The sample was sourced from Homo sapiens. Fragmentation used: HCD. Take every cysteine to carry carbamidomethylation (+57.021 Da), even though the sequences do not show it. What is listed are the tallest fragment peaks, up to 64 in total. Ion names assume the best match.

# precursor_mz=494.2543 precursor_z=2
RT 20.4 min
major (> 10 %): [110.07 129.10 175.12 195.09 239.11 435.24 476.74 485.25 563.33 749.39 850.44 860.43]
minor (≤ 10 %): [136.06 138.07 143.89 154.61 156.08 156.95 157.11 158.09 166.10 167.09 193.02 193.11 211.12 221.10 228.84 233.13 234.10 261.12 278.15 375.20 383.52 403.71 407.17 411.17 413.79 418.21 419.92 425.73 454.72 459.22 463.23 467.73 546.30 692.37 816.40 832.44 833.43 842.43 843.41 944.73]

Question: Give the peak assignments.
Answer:
| m/z | ion |
|---|---|
| 175.12 | y(1) |
| 435.24 | y(3) |
| 563.33 | y(4) |
| 692.37 | y(5) |
| 749.39 | y(6) |
| 375.20 | y(6)^2+ |
| 850.44 | y(7) |
| 425.73 | y(7)^2+ |
| 239.11 | b(2) |
| 157.11 | y(1)-H2O |
| 158.09 | y(1)-NH3 |
| 418.21 | y(3)-NH3 |
| 546.30 | y(4)-NH3 |
| 832.44 | y(7)-H2O |
| 221.10 | b(2)-H2O |
| 407.17 | b(4)-H2O |
| 211.12 | a(2) |
| 485.25 | p-H2O^2+ |
| 233.13 | int. PY-CO |
| 261.12 | int. PY |
| 110.07 | immonium H |

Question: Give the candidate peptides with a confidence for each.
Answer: HTGEKPYR
Estimated probability: 0.99

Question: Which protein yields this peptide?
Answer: Zinc finger protein 407 (ZNF407, Q9C0G0), residues 1736 to 1743; the same sequence is also encoded elsewhere (other genes: 60).

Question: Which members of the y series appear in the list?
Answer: y1, y3, y4, y5, y6 and y7.

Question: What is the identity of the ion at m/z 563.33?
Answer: Ion y(4) is the peak at m/z 563.33: the last 4 residues (KPYR), charge 1+.